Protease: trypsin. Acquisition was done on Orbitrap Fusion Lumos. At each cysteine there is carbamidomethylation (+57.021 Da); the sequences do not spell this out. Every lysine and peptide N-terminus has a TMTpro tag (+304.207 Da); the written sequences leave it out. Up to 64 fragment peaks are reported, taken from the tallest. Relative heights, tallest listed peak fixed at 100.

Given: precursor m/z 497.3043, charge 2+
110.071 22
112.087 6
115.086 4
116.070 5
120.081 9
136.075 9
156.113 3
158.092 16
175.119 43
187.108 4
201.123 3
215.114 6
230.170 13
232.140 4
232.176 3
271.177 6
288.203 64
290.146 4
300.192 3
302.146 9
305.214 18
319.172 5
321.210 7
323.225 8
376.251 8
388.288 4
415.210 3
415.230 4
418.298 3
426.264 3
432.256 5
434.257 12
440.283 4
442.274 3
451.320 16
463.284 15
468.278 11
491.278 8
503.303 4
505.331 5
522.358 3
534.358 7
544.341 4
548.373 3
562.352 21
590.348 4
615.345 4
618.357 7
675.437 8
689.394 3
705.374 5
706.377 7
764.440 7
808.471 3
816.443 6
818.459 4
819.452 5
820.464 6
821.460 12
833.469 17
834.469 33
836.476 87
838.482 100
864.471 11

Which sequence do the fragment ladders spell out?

The precursor at m/z 497.3043 with charge 2+ has a neutral mass of 992.594 Da.

y series, read from the C-terminus, starting from water plus a proton (19.018):
y1 175.119: +156.101 = R
y2 232.140: +57.021 = G
y3 319.172: +87.032 = S
y4 432.256: +113.084 = L/I
y6 618.357: +186.101 = possibly S + V (order not shown)
Mass difference, last y ion to MH+: 375.24 = A with the terminal +304.21

Starting from a proton (1.007), the b series reads from the N-terminus:
b1 376.251: +375.244 = A with the terminal +304.21
b2 463.284: +87.033 = S
b3 562.352: +99.068 = V
b4 675.437: +113.085 = L/I
How far from the last b ion to MH+ minus water? 300.15 = a gap that this step does not resolve

The matching peptide is ASVLSGR; 992.594 Da is its calculated mass. Caveat: nothing in these steps tells L from I.

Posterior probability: 0.99
Labelled peaks: 175.12: y1, 232.14: y2, 319.17: y3, 432.26: y4, 618.36: y6, 376.25: b1, 463.28: b2, 562.35: b3, 675.44: b4, 158.09: y1-NH3, 215.11: y2-NH3, 302.15: y3-NH3, 415.23: y4-NH3, 544.34: b3-H2O, 534.36: a3, 300.19: internal SVL, 112.09: imm. R-NH3, 305.21: whole tag